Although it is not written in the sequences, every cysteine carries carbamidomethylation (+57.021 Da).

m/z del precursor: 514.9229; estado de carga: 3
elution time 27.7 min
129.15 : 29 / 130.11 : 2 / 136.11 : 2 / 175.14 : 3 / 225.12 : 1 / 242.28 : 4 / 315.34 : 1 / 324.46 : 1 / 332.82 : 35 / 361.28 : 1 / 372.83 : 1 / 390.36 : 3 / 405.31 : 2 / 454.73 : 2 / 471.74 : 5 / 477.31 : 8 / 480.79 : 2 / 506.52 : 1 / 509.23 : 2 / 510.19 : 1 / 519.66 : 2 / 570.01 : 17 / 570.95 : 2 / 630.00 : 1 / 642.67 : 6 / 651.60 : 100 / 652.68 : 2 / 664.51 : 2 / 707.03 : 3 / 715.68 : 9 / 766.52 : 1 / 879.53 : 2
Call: LKYTEEDFRGER
Chance of being right: 99%
Also possible: -
Mods: none
Elemental formula: C67H103N19O23
Theoretical neutral mass: 1541.7474 Da
Error: -0.4 ppm
Bond coverage: 7 of 11
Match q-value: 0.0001
Neutral mass: 1541.747 Da
Order not shown by the fragments: T4-E5, F8-E11
Fragment matches: 175.14 [y1] | 242.28 [b2] | 332.82 [y5^2] | 390.36 [y6^2] | 454.73 [y7^2] | 477.31 [y11^3] | 570.01 [y9^2] | 651.60 [y10^2] | 715.68 [y11^2] | 879.53 [b7]

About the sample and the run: Sample species: Methylorubrum extorquens PA1. Proteins were digested with trypsin. How were the spectra acquired? On Orbitrap Fusion, using HCD. Expect fragment mass errors of up to 0.5 m/z.